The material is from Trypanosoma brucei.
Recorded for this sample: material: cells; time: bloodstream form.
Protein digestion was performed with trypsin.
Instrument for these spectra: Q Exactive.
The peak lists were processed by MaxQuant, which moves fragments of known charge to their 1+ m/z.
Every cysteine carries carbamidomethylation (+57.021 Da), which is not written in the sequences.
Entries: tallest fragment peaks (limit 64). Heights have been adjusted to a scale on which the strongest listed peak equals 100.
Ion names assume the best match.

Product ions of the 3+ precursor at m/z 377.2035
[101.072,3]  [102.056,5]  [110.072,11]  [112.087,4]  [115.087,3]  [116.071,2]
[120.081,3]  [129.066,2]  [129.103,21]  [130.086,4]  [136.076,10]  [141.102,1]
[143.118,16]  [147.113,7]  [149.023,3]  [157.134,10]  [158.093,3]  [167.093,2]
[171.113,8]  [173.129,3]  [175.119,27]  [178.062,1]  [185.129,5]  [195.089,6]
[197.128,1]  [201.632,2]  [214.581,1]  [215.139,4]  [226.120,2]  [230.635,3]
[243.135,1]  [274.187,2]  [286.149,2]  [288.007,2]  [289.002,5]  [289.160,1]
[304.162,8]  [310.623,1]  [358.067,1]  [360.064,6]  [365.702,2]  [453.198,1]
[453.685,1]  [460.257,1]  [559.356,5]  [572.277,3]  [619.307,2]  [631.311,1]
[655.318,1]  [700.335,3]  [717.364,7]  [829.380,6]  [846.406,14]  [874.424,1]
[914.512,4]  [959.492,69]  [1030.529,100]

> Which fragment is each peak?
175.12: y1+ +R
304.16: y2+ +E
230.64: y3++ +R
717.36: y5+ +QE
846.41: y6+ +E
959.49: y7+ +L
1030.53: y8+ +A
171.11: b2+ +VA
158.09: y1-NH3+
286.15: y2-H2O+
572.28: y4-NH3+
700.34: y5-NH3+
829.38: y6-NH3+
143.12: a2+
157.13: AL-CO internal
185.13: AL internal
215.14: LE-CO internal
243.14: LE internal
101.07: immonium Q
102.06: immonium E
112.09: immonium R-NH3

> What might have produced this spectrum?
VALEQERER, confident

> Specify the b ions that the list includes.
b2.

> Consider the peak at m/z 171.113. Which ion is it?
That peak, m/z 171.113, is b2+: the first 2 residues (VA), charge 1+.

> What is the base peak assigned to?
m/z 1030.529 is y8+: the last 8 residues (ALEQERER), charge 1+.

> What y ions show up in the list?
y1, y2, y3, y5, y6, y7 and y8.